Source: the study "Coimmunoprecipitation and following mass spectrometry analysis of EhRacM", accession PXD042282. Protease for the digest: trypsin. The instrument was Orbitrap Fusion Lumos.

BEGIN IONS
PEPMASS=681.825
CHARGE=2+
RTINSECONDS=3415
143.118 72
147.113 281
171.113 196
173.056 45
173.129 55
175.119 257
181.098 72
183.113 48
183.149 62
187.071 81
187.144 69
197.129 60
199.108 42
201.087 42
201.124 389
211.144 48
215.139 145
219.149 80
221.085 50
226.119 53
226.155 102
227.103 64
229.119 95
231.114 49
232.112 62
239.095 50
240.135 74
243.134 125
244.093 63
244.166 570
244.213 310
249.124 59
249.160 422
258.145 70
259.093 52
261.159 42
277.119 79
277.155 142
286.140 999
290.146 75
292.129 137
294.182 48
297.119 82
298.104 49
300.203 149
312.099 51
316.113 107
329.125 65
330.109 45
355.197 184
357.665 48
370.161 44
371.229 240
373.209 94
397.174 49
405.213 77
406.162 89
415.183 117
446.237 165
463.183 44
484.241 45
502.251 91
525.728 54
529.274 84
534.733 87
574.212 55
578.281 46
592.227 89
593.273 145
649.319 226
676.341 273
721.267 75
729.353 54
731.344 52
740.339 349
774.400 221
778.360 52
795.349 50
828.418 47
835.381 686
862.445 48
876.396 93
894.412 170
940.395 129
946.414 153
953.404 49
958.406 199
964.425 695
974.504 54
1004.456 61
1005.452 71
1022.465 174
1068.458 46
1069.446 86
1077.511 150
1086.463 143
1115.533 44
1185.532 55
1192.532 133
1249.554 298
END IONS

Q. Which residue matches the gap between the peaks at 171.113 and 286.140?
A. A difference of 115.027 is observed; it matches aspartate (D), residue mass 115.027.

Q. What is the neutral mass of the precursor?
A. The expression (m/z − 1.00728) × 2 evaluates to 1361.635 Da.

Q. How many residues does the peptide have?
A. Number of residues: 12.

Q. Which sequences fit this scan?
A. LGDIEGEFEEPK, 99%

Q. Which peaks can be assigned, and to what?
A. {"143.118": "a2", "147.113": "y1", "171.113": "b2", "226.155": "y2-H2O", "244.166": "y2", "258.145": "a3", "286.140": "b3", "298.104": "internal-EGE-H2O", "316.113": "internal-EGE", "355.197": "y3-H2O", "373.209": "y3", "406.162": "internal-EFE", "415.183": "internal-GDIE", "463.183": "internal-EGEF", "484.241": "y4-H2O", "502.251": "y4", "649.319": "y5", "778.360": "y6", "835.381": "y7", "946.414": "y8-H2O", "964.425": "y8", "1077.511": "y9", "1192.532": "y10", "1249.554": "y11"}

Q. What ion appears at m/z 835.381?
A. m/z 835.381 is due to y7, that is, the last 7 residues (GEFEEPK), charge 1+.

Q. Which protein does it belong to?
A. Nucleosome assembly protein, putative (EHI_119340, C4M4Y2), residues 183 to 194; it is shared, with other genes numbering 1.

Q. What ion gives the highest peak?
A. The ion b3 accounts for m/z 286.140: the first 3 residues (LGD), charge 1+.

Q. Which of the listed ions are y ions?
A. y1, y2, y3, y4, y5, y6, y7, y8, y9, y10 and y11.